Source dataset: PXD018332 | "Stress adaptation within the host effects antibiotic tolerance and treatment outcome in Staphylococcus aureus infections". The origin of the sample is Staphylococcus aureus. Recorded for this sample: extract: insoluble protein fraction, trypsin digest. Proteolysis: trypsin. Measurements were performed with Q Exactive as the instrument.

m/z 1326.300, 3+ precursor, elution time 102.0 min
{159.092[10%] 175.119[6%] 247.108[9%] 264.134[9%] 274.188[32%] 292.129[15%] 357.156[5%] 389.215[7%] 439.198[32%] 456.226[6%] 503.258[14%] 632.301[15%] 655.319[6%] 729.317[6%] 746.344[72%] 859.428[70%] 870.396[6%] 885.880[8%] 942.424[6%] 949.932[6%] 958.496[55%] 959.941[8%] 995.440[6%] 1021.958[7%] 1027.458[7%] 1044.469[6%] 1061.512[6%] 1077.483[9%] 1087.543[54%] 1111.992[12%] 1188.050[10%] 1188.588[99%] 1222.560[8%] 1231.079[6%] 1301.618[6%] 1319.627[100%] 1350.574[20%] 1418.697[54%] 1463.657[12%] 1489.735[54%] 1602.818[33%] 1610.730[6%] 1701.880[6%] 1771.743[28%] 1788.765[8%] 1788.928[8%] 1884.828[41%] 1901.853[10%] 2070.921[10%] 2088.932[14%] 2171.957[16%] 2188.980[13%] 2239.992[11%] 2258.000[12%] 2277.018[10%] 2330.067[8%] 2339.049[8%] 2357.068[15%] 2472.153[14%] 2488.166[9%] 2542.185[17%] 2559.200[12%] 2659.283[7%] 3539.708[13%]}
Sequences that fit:
1. QYFPQSGWVEHDANEIWTSVLAVMTEVINENDVR, 0.99
Molecular formula: C177H262N46O57S
Share of listed intensity explained: 81%
Backbone bonds with an ion: 22 of 33
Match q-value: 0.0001
From protein: Glycerol kinase (glpK, P63741)
Residues: 36-69
Measured neutral mass: 3975.878 Da
Assigned peaks:
159.09 W immonium
175.12 y1+
264.13 a2+
274.19 y2+
292.13 b2+
389.22 y3+
439.20 b3+
503.26 y4+
632.30 y5+
655.32 PQSGWV internal
729.32 y6-NH3+
746.34 y6+
859.43 y7+
885.88 b15-H2O++
942.42 b16-H2O++
958.50 y8+
1044.47 b17++
1087.54 y9+
1188.05 b20++
1188.59 y10+
1222.56 b10+
1301.62 y11-H2O+
1319.63 y11+
1418.70 y12+
1489.74 y13+
1602.82 y14+
1701.88 y15+
1771.74 b15-NH3+
1788.77 b15+
1788.93 y16+
1884.83 b16-NH3+
1901.85 b16+
2171.96 b18-NH3+
2188.98 b18+
2258.00 b19-H2O+
2357.07 b20-H2O+
2488.17 b21+
2542.19 b22-NH3+
2559.20 b22+